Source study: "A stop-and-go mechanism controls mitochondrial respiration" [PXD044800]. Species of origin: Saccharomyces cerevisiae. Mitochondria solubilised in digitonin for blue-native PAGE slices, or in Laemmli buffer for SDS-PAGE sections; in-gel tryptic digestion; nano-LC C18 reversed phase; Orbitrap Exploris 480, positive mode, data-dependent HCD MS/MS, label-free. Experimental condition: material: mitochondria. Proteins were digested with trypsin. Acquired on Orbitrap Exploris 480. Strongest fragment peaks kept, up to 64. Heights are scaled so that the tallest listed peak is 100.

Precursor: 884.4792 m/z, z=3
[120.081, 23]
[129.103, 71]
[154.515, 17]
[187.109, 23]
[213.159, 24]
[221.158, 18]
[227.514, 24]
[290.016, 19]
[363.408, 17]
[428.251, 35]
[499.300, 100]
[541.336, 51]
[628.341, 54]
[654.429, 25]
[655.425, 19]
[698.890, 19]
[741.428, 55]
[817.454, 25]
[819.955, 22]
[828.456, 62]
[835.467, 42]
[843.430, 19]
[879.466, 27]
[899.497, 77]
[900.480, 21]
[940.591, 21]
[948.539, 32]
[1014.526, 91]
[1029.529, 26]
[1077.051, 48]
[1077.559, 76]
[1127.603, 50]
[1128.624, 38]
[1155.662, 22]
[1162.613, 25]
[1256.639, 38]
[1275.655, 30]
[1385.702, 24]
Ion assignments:
ion	m/z
int VI	213.159
b4	428.251
y5	499.300
b5	541.336
y6	628.341
b6	654.429
y7	741.428
y8	828.456
y9	899.497
y10	1014.526
y11	1127.603
y12	1256.639
Best match: KAEVILNEKELQEIDASLEPLGGR
Confidence: 0.90
Chemical formula: C115H195N31O40
Calculated mass: 2650.4178 Da
Error: -0.7 ppm
Explained intensity: 47%
Bond coverage: 11 of 23
Measured neutral mass: 2650.416 Da